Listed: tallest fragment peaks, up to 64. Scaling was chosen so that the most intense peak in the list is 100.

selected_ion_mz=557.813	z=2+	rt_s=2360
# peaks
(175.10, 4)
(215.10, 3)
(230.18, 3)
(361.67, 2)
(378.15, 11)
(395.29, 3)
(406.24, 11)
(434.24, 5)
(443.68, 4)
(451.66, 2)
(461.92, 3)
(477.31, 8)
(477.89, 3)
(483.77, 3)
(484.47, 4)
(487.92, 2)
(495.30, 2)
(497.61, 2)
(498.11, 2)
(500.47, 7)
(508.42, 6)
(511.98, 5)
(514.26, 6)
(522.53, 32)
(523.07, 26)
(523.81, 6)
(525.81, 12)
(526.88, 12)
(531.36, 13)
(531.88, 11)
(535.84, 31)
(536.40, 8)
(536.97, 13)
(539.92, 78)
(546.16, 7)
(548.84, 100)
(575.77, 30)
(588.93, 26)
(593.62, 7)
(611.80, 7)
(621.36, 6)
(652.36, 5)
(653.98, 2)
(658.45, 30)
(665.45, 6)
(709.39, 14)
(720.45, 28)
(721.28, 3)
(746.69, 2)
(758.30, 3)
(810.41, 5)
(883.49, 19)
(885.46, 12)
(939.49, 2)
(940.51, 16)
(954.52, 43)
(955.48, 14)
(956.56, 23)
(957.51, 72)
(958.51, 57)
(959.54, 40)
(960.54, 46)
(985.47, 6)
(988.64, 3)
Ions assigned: 175.10 -> y1 +R; 395.29 -> y3 +YG; 652.36 -> y6 +TGV; 709.39 -> y7 +G; 406.24 -> b1 +[TMTpro]-T; 621.36 -> b4 +GTG; 720.45 -> b5 +V; 883.49 -> b6 +Y; 940.51 -> b7 +G; 215.10 -> y2-17; 477.31 -> y4-17; 536.40 -> a3; 378.15 -> a1 or y3-17; 548.84 -> p-18^2; 721.28 -> b5 iso1
Plausible peptides:
1. [TMTpro]-TGTGVYGR (99%)
Theoretical neutral mass: 1113.6103 Da
Intensity explained: 24%
Cleavages seen: 6 of 7
Protein match: Beta-lactamase (KY5_7896c, A0A291QN41)
Protein positions: 259-266
Stretches of unproven order: T3-G4

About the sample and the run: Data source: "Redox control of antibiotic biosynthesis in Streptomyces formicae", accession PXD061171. Sample organism: Streptomyces formicae. Experimental condition: material: whole-cell biomass; medium: SFM agar; time: 5 days growth. Digestion of the proteins employed trypsin. Fragmentation by CID; spectra measured on Orbitrap Eclipse. Fragments were measured at unit resolution, so match them within 0.5 m/z.